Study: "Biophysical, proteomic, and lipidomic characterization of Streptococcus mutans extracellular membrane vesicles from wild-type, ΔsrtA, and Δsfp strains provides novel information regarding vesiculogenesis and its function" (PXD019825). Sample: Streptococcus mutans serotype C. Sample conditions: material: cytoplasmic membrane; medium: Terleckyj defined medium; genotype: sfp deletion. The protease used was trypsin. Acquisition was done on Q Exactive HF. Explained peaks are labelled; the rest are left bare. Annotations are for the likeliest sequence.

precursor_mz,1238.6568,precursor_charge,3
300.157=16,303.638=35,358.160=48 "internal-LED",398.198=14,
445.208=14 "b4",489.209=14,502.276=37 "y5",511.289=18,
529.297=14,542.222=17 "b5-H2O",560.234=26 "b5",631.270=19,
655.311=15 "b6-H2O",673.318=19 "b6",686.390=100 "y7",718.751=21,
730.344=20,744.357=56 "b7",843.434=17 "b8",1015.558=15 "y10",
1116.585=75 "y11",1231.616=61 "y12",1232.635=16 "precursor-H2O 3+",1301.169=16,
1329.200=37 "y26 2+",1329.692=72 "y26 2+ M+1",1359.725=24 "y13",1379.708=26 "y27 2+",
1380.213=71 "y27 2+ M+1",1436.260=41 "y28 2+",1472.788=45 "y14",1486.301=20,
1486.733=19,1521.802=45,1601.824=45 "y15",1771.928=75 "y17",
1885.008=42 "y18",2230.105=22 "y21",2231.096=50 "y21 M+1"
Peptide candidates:
* AMLEDIAVLTGGTVITEDLGLELKDTTIDALGQAAR - 90%
Modifications: none; Formula: C160H273N41O57S; Theoretical neutral mass: 3712.9445 Da; Mass error: +1.1 ppm; Matched intensity: 80%; Taxon: Streptococcus mutans; Measured neutral mass: 3712.949 Da